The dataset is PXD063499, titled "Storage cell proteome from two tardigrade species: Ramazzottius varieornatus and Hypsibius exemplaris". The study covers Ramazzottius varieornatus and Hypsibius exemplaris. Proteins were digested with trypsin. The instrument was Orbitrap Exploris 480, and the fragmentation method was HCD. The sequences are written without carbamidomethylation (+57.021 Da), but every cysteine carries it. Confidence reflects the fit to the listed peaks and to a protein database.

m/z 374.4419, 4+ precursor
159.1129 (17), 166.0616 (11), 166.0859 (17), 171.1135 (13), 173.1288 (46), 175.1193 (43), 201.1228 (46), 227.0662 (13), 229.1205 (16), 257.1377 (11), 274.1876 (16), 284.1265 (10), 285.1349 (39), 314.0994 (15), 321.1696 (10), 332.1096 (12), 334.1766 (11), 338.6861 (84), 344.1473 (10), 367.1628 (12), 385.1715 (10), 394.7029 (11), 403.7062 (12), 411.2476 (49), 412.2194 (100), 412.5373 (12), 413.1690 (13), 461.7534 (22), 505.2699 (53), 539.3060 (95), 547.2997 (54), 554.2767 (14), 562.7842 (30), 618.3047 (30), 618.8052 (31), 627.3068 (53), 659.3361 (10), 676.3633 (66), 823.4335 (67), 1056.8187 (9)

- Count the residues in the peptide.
  13 residues.

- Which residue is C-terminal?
  Arginine, R.

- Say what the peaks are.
  internal-AV = 171.1135; y1 = 175.1193; internal-VE-CO = 201.1228; internal-VE = 229.1205; internal-FH-CO = 257.1377; y2 = 274.1876; internal-FH = 285.1349; internal-EDS-H2O = 314.0994; internal-EDS = 332.1096; internal-SVF = 334.1766; y5++ = 338.6861; internal-VED = 344.1473; y6-NH3++ = 403.7062; y3 = 411.2476; y6++ = 412.2194; y7++ = 461.7534; y8++ = 505.2699; y4 = 539.3060; y9-NH3++ = 554.2767; y9++ = 562.7842; y10-H2O++ = 618.3047; y10-H2O++ isotope = 618.8052; y10++ = 627.3068; y5-NH3 = 659.3361; y5 = 676.3633; y6 = 823.4335

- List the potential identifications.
  AAVEDSVFHQHVR, 99%

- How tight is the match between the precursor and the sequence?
  Calculated m/z: 374.4417; error: +0.6 ppm.

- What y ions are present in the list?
  y1, y2, y3, y4, y5, y6, y7, y8, y9 and y10.